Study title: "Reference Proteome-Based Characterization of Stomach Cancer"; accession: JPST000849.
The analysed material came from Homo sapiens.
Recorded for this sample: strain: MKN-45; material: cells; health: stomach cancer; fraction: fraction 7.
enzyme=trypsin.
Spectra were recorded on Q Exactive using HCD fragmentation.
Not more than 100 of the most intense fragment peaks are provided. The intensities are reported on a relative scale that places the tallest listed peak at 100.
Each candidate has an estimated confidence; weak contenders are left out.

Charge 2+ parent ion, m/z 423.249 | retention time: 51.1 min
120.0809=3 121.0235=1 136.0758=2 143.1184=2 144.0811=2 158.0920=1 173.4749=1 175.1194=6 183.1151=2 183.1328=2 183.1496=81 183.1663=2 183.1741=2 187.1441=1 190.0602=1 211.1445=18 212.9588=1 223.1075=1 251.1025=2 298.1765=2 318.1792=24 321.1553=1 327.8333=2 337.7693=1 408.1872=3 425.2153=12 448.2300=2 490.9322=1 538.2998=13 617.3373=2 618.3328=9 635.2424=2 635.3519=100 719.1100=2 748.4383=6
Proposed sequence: PLPLSYR [confident, 99%]
Modifications: none; Molecular formula: C40H64N10O10; Calculated monoisotopic mass: 844.4807 Da; Intensity explained: 88%; Observed mass: 844.483 Da; Residues the ladder does not order: S5-Y6
Fragment matches: 136.0758 = Imm-Y, 158.0920 = y1-17, 175.1194 = y1, 183.1496 = a2, 211.1445 = b2, 223.1075 = internal SY-28, 251.1025 = internal SY, 298.1765 = internal PLS, 318.1792 = y5^2, 321.1553 = y2-17, 408.1872 = y3-17, 425.2153 = y3, 538.2998 = y4, 617.3373 = y5-18, 635.3519 = y5, 748.4383 = y6